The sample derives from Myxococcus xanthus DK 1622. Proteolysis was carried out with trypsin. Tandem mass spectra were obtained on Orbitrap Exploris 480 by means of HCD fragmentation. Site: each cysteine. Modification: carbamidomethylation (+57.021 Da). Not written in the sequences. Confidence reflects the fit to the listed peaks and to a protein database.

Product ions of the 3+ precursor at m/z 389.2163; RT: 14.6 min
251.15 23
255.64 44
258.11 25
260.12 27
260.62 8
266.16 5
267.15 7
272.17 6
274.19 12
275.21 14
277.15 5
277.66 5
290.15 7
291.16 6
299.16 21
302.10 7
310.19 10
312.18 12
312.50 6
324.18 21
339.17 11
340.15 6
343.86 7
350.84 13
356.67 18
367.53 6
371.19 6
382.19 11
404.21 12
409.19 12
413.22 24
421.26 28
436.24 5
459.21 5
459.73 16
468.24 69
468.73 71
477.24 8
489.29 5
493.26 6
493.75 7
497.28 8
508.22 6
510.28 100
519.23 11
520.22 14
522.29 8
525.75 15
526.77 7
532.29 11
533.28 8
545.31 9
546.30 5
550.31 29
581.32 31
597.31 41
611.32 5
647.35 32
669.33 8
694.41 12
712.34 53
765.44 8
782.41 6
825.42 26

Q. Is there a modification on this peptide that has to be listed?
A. No, there is none to report.

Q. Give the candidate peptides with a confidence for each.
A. LVQLDSPTHR
Probability: 0.99

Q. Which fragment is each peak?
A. 510.28 [y4]; 468.73 [y8-NH3++]; 468.24 [y8-H2O++]; 712.34 [y6]; 255.64 [y4++]; 597.31 [y5]; 825.42 [y7]; 413.22 [y3]; 299.16 [y5++]; 356.67 [y6++]; 312.18 [y2]; 404.21 [y7-H2O++]; 477.24 [y8++]; 290.15 [y5-H2O++]; 493.26 [y4-NH3]